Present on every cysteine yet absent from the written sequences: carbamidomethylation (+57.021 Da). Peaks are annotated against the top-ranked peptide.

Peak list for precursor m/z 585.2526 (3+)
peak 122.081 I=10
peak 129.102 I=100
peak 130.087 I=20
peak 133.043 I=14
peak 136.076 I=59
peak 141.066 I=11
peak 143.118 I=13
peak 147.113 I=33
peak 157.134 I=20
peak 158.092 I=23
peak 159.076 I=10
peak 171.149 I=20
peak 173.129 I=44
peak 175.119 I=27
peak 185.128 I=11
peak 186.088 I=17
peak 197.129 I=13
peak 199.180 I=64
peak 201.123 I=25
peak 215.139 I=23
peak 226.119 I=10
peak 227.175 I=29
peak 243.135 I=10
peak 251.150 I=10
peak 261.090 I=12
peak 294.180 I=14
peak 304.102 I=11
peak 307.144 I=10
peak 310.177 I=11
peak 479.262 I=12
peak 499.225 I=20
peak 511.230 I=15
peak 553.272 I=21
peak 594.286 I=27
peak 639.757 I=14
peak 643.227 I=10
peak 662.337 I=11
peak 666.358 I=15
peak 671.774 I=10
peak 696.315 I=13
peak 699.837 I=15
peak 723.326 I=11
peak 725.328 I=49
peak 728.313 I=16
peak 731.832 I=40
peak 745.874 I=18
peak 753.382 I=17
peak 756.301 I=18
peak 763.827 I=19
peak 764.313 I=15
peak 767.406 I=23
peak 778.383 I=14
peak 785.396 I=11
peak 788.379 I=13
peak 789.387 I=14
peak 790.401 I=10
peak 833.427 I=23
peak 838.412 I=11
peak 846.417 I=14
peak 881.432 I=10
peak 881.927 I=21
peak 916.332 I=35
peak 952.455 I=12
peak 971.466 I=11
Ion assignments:
mz,ion
129.10,y1-18
130.09,y1-17
133.04,imm(C(cam))
147.11,y1
294.18,y2
479.26,y4
594.29,y5
725.33,y6
838.41,y7
916.33,b9
952.46,y9
Assignment: FGNHGCEGGLMDNAFK (good)
Modified residues: only the fixed ones | Chemical formula: C74H108N22O24S2 | Calculated mass: 1752.7348 Da | Share of listed intensity explained: 25% | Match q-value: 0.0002 | Measured neutral mass: 1752.736 Da | Stretches of unproven order: F1-E7, N13-A14

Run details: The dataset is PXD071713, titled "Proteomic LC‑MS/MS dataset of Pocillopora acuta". The sample analysed here came from Pocillopora acuta. The protease used was trypsin. Data were collected with HCD fragmentation on Q Exactive HF.